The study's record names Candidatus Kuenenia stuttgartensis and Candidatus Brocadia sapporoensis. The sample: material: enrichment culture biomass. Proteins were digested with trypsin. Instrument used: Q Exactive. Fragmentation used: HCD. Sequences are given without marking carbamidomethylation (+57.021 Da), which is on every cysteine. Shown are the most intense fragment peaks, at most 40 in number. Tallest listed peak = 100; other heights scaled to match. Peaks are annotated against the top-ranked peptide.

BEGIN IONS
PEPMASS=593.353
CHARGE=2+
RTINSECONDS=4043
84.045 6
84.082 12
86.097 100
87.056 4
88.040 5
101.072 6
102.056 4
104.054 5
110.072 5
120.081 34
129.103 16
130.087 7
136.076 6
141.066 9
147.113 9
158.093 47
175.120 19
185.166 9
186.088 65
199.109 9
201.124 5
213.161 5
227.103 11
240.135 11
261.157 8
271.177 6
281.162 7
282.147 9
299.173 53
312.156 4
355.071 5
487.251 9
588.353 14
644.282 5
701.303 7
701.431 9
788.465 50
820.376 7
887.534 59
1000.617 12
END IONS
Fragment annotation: 86.10 = imm(L/I) | 87.06 = a1 | 158.09 = a2 | 175.12 = y1 | 185.17 = internal IV-CO | 186.09 = b2 | 201.12 = internal SI | 213.16 = internal IV | 271.18 = a3 | 281.16 = b3-H2O | 282.15 = b3-NH3 | 299.17 = b3 | 588.35 = y5 | 701.43 = y6 | 788.47 = y7 | 887.53 = y8 | 1000.62 = y9
First choice: NAIVSISNIVR
ID confidence: very strong
Lower-ranked matches: none close
Modifications: none
Calculated monoisotopic mass: 1184.6877 Da
Explained intensity: 70%
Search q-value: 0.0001
Order not fixed by the main ion series: N1-A2, S7-V10